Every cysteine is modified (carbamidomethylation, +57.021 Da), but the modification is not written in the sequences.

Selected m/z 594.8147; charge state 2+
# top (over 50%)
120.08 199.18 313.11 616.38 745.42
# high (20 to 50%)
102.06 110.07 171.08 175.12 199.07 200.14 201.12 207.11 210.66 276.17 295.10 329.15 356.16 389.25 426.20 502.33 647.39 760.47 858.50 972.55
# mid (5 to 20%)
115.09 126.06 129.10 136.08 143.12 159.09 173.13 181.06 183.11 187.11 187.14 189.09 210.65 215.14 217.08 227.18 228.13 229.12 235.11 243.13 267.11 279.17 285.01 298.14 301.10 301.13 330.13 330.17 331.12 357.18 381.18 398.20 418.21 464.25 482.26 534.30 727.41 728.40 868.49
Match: ESNLENLLTR
Conf.: 0.99
Formula: C49H85N15O19; Theoretical neutral mass: 1187.6146 Da; Precursor mass error: +0.2 ppm; Intensity explained: 55%; Bond coverage: 8 of 9; Protein match: TBC1 domain family member 4 (TBC1D4, O60343); Residues: 1231-1240; Measured neutral mass: 1187.615 Da; Order not fixed by the main ion series: E1-S2
What each peak is:
  175.12 y1 +R
  276.17 y2 +T
  389.25 y3 +L
  502.33 y4 +L
  616.38 y5 +N
  745.42 y6 +E
  858.50 y7 +L
  972.55 y8 +N
  217.08 b2 +ES
  331.12 b3 +N
  727.41 y6-H2O
  728.40 y6-NH3
  199.07 b2-H2O
  313.11 b3-H2O
  426.20 b4-H2O
  102.06 a1
  189.09 a2
  187.14 int LT-CO
  199.18 int LL-CO
  200.14 int NL-CO
  215.14 int LT
  227.18 int LL
  228.13 int NL
  243.13 int LE
  357.18 int NLE

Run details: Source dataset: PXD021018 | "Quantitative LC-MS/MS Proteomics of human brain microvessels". organism=Homo sapiens. Label-free quantitative proteomics of microvessels isolated from human brain samples to measure drug-metabolizing enzymes, transporters and other proteins for use in physiologically based pharmacokinetic models. The samples are individual donor brains. The peptides come from proteins digested with trypsin. Acquired on Q Exactive HF with HCD.